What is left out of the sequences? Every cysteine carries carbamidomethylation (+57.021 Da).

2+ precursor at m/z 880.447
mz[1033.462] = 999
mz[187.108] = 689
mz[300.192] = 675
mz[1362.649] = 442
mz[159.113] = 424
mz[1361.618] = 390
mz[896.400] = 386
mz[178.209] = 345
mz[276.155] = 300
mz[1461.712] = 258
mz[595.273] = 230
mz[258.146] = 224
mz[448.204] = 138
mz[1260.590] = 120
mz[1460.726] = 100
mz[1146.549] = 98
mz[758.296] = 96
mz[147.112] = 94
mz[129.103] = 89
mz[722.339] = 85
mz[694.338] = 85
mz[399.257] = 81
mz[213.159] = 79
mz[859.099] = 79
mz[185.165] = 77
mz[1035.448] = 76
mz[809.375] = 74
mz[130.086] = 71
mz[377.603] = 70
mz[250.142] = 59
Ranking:
* SVIVTNIHSDVFGDEK (99%)
Mods: none | From protein: Protein sarah (LOC113498356, A0A7E5W0L3) | Location: 52-67 | Stretches of unproven order: S1-V2, G13-D14
Peak labels: 129.10 y(1)-H2O | 130.09 y(1)-NH3 | 147.11 y(1) | 159.11 a(2) | 185.17 internal VI-CO | 187.11 b(2) | 213.16 internal VI | 258.15 y(2)-H2O | 276.16 y(2) | 300.19 b(3) | 399.26 b(4) | 448.20 y(4) | 595.27 y(5) | 694.34 y(6) | 722.34 y(13)-NH3^2+ | 809.38 y(7) | 896.40 y(8) | 1033.46 y(9) | 1146.55 y(10) | 1260.59 y(11) | 1361.62 y(12) | 1460.73 y(13)

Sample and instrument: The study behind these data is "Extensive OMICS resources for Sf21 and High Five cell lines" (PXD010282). Species listed for the study: Spodoptera frugiperda and Trichoplusia ni. Experimental condition: strain: High Five; material: cells; extract: tryptic peptides, high pH reversed-phase prefractionated; method: MaxQuant Andromeda peak list, HCD FTMS. Protease: trypsin. Fragments with a clear isotope pattern were recalculated as singly charged ions.